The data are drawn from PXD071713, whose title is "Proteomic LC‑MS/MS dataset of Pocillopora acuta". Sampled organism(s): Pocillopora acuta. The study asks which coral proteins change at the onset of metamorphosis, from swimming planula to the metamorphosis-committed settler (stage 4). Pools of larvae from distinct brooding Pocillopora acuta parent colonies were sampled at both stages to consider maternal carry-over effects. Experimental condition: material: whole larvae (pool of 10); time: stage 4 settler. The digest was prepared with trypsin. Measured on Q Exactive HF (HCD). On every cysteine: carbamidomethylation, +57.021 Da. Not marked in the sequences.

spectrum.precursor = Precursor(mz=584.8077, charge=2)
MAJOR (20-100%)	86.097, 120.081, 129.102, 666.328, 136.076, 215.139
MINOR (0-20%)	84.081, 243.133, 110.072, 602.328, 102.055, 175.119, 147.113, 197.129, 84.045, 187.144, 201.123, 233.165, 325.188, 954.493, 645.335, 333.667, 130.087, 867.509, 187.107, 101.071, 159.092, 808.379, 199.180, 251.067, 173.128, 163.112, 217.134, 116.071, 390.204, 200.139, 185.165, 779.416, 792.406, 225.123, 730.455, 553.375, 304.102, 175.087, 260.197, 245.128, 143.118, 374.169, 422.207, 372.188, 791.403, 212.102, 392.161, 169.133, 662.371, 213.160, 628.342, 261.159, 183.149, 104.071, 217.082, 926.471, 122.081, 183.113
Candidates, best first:
* ELFLPFM(ox)QK	0.99
Chemical formula: C56H85N11O14S
Calculated monoisotopic mass: 1167.5998 Da
Precursor mass error: +0.9 ppm
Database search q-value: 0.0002
Order taken from the database: E1-L2, P5-F6, M7-Q8
What each peak is:
- 147.113: y1
- 422.207: y3
- 666.328: y5
- 333.667: y5++
- 779.416: y6
- 926.471: y7
- 243.133: b2
- 390.204: b3
- 129.102: y1-H2O
- 130.087: y1-NH3
- 602.328: y5-CH4SO
- 225.123: b2-H2O
- 372.188: b3-H2O
- 102.055: a1
- 215.139: a2
- 217.134: int. PF-CO
- 233.165: int. LF-CO
- 245.128: int. PF
- 261.159: int. LF
- 392.161: int. PFM(ox)
- 84.045: E-H2O immonium
- 84.081: K-NH3 immonium
- 86.097: L/I immonium
- 101.071: Q immonium
- 120.081: F immonium